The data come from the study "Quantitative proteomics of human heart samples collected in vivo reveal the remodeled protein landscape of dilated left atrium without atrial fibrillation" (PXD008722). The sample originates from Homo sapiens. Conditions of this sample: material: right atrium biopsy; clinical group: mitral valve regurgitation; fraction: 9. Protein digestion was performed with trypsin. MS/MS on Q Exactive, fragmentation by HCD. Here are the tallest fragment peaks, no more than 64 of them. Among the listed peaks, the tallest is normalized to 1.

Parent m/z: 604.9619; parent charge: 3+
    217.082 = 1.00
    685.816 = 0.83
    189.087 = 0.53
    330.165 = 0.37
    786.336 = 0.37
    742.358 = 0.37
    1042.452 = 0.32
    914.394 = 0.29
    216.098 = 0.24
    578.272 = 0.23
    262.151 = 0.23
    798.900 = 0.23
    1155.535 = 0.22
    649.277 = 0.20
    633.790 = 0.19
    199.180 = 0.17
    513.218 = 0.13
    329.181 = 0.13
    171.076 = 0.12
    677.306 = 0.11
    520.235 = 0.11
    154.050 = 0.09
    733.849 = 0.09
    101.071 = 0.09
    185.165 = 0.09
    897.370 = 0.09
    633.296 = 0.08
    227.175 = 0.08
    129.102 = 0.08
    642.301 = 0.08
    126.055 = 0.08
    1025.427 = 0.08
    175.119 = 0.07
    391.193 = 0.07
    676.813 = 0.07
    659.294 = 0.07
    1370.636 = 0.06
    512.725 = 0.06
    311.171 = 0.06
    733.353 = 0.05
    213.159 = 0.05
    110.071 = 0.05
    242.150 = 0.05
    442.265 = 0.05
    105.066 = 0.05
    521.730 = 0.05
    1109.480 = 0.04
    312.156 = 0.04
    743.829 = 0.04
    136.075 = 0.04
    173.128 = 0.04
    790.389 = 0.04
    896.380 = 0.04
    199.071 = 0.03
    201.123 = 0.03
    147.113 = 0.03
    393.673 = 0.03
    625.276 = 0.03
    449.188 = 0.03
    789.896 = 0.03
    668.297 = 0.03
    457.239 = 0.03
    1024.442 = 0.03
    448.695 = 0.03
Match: SELLSQLQQHEEESR
Confidence: 0.99
Elemental formula: C74H121N23O30
Precursor error: -0.6 ppm
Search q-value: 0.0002
Source protein: Small ribosomal subunit protein mS31 (MRPS31, Q92665)
Organism: Homo sapiens
Order taken from the database: S1-E2
Ions assigned: Imm-Q (101.071); Imm-H (110.071); int LS-CO (173.128); y1 (175.119); a2 (189.087); b2-H2O (199.071); int LL-CO (199.180); int LS (201.123); int SQ (216.098); b2 (217.082); int LL (227.175); int QL (242.150); y2 (262.151); int LSQ-H2O (311.171); b3-H2O (312.156); int LSQ (329.181); b3 (330.165); y3 (391.193); y6²⁺ (393.673); int LLSQ (442.265); y7-H2O²⁺ (448.695); y7-NH3²⁺ (449.188); int SQLQ (457.239); y8-H2O²⁺ (512.725); y8-NH3²⁺ (513.218); y4 (520.235); y8²⁺ (521.730); y9²⁺ (578.272); y10-H2O²⁺ (633.296); y10-NH3²⁺ (633.790); y10²⁺ (642.301); y5 (649.277); y11-H2O²⁺ (676.813); y11-NH3²⁺ (677.306); y11²⁺ (685.816); y12-H2O²⁺ (733.353); y12-NH3²⁺ (733.849); y12²⁺ (742.358); y6 (786.336); y13-H2O²⁺ (789.896); y13-NH3²⁺ (790.389); y13²⁺ (798.900); y7-H2O (896.380); y7-NH3 (897.370); y7 (914.394); y8-H2O (1024.442); y8-NH3 (1025.427); y8 (1042.452); y9 (1155.535); y11 (1370.636)